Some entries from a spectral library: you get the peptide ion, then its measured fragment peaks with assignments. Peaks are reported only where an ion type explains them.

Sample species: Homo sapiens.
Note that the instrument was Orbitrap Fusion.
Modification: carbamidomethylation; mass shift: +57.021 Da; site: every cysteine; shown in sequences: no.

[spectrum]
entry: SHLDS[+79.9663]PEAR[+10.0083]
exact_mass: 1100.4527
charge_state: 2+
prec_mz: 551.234
        mz        I % assignment
================================
    197.10         12         a2
    225.10        100         b2
    256.16         22         y2
    338.18         19         b3
    453.21          8         b4
    458.72          8    y8-98^2
    482.25         41         y4
    502.24         34  prec-98^2
    507.71         10       y8^2
    522.23         12      b5-98
    649.25          8         y5
    666.30         36      y6-98
    764.28          8         y6
    779.38         55      y7-98
    877.36         12         y7
Chance of being right: 99%

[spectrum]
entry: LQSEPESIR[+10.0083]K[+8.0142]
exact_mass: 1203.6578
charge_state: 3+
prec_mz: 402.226
        mz        I % assignment
================================
    137.12         14      y1-18
    155.13          6         y1
    189.09         34 int. SE-28
    199.11         14 int. EP-28
    217.08         17    int. SE
    225.12         14      b2-17
    227.10         14    int. EP
    242.15         15         b2
    374.23         60       y6^2
    429.75         17    y7-18^2
    434.33          8         y3
    496.29         11 int. ESIR[+10.0083]
    521.36         57         y4
    632.39         19      y5-18
    650.40         43         y5
    729.44          7      y6-18
    747.46        100         y6
Chance of being right: 99%

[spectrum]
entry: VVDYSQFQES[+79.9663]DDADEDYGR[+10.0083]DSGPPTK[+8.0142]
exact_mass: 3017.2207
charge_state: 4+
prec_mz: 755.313
        mz        I % assignment
================================
    120.08         53    y2-17^2
    136.08         21 immonium Y
    155.13          6         y1
    171.15        100         a2
    199.14         37         b2
    251.10         48    int. YS
    276.14         17    int. QF
    279.10         24    int. DY
    314.17         34         b3
    348.12         10 int. DYS-18
    363.17          8   int. SQF
    366.13         10   int. DYS
    449.24          8         a4
    450.28         14         y4
    477.24          7         b4
    494.19          6  int. DYSQ
    539.27         15   y10-18^2
    548.28         15      y10^2
    564.27          6         b5
    594.34         20         y6
    605.80          7      y11^2
    661.31         15   y12-18^2
    670.32         23      y12^2
    674.32          6      b6-18
    692.33         11         b6
    718.82         14   y13-18^2
    727.84         19      y13^2
    763.35         26      y14^2
    811.86         12   y15-18^2
    812.36         14   y15-17^2
    820.87         20      y15^2
    839.40          7         b7
    869.38          9   y16-18^2
    878.39          8      y16^2
    912.89         20   y17-98^2
    977.41         31   y18-98^2
   1095.57         10        y10
   1106.47         18   b19-98^2
   1114.98         14   y20-98^2
Chance of being right: 99%

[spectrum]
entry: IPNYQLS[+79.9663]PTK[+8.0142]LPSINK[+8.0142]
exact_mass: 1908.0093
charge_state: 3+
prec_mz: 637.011
        mz        I % assignment
================================
    136.07         19 immonium Y
    137.11         62      y1-18
    155.13         21         y1
    183.15         13         a2
    211.14         15         b2
    212.10         46    int. PN
    252.14         13      y2-17
    269.17         55         y2
    375.16         16   int. PNY
    503.21         12  int. PNYQ
    507.32         14       y9^2
    566.33        100         y5
    566.81         11   b10-98^2
    567.33         41    y5 iso1
    598.37         12   y11-98^2
    599.30         32      y15^3
    616.30         12         b5
    662.39         17      y6-17
    679.41         33         y6
    743.93         22   y13-98^2
    744.43         30 y13-98^2 iso1
    792.93         21      y13^2
    800.94         38   y14-98^2
    849.47         31   y15-98^2
    849.95         48      y14^2
    850.44         17 y14^2 iso1
    898.47         12      y15^2
   1013.62         18         y9
   1195.72         16     y11-98
Chance of being right: 99%